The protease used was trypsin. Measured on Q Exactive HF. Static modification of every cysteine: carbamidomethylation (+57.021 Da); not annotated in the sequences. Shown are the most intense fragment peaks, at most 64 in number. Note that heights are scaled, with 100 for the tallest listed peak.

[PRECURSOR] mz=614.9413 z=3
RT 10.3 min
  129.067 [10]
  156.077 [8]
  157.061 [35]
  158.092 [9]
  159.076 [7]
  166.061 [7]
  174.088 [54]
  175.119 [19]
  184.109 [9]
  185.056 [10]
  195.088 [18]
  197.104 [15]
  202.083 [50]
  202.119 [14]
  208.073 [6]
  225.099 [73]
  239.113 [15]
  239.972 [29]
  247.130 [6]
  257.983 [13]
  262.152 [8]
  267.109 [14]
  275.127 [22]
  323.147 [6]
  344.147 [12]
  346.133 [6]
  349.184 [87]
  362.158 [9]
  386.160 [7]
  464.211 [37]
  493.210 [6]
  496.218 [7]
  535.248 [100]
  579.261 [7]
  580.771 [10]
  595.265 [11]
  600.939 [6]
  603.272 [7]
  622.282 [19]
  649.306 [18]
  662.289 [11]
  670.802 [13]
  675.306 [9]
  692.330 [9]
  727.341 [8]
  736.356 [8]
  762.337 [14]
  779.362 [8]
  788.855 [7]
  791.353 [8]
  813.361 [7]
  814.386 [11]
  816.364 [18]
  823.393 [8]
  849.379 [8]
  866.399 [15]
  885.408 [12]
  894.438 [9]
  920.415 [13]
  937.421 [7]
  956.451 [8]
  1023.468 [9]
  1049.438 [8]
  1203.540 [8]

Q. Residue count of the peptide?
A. 17 amino acid residues.

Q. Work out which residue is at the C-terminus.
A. Residue: arginine (R).

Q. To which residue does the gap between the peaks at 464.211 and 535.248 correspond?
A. The spacing of 71.037 matches alanine (A), whose residue mass is 71.037.

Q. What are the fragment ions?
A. int(AG) (129.067), y1-NH3 (158.092), int(SA) (159.076), y1 (175.119), int(GH) (195.088), a2 (197.104), b2 (225.099), int(HE-CO) (239.113), int(HH-CO) (247.130), y2 (262.152), int(HE) (267.109), int(HH) (275.127), int(AGHG) (323.147), b3-H2O (344.147), y3 (349.184), b3 (362.158), y4 (464.211), y5 (535.248), y6 (622.282), b6 (762.337), y8 (816.364)

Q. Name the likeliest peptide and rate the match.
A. SHHEDRAGHGHSADSSR
How sure: 90%
Close rivals: -

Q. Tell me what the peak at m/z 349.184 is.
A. It is y3 at m/z 349.184: the last 3 residues (SSR), charge 1+.

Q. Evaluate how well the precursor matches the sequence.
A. m/z calculated: 614.9373. Resulting error: +6.4 ppm.

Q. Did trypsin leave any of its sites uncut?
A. Yes, 1; the enzyme did not cut after R6.

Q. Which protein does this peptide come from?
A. Filaggrin (FLG, P20930), residues 662 to 678.